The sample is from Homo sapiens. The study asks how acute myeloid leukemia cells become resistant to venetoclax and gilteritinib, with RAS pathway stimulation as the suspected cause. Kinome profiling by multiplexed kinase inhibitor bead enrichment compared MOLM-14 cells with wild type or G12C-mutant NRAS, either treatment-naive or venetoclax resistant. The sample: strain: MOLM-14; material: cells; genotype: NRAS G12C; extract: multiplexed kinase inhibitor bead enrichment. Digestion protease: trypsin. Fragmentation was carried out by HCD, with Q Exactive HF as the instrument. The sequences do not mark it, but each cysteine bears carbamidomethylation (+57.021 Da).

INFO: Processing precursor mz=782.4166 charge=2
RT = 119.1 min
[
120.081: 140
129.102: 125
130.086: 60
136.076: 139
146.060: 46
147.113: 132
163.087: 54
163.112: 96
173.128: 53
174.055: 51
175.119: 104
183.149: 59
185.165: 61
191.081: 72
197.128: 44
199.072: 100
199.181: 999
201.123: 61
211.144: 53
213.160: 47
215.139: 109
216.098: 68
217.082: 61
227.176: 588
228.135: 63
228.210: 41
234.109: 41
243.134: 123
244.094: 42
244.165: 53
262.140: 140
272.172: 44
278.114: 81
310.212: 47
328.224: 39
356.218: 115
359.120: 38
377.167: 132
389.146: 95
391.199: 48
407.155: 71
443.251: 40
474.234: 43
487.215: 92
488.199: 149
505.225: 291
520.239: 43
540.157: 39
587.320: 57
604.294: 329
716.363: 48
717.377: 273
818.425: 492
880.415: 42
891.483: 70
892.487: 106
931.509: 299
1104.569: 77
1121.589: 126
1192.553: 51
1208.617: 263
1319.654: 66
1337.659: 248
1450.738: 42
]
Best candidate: LLESW[Trp->Kynurenin]LTLVQDDK (0.90)
Formula: C70H114N16O24
Monoisotopic mass: 1562.8192 Da
Intensity explained: 78%
Bonds covered: 12 of 12
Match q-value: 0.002
Measured neutral mass: 1562.819 Da
What each peak is: 147.113 y1 | 262.140 y2 | 377.167 y3 | 505.225 y4 | 604.294 y5 | 717.377 y6 | 818.425 y7 | 931.509 y8 | 1121.589 y9 | 1208.617 y10 | 1337.659 y11 | 1450.738 y12 | 227.176 b2 | 356.218 b3 | 443.251 b4 | 129.102 y1-H2O | 130.086 y1-NH3 | 487.215 y4-H2O | 488.199 y4-NH3 | 1319.654 y11-H2O | 199.181 a2 | 328.224 a3 | 185.165 LV-CO internal | 197.128 LT-H2O internal | 199.072 ES-H2O internal | 213.160 LV internal | 215.139 LT internal | 216.098 QD-CO internal | 217.082 ES internal | 228.135 VQ internal | 243.134 LE internal | 244.094 QD internal | 278.114 SW[Trp->Kynurenin] internal | 359.120 QDD internal | 389.146 ESW[Trp->Kynurenin]-H2O internal | 391.199 SW[Trp->Kynurenin]L internal | 407.155 ESW[Trp->Kynurenin] internal | 520.239 LESW[Trp->Kynurenin] internal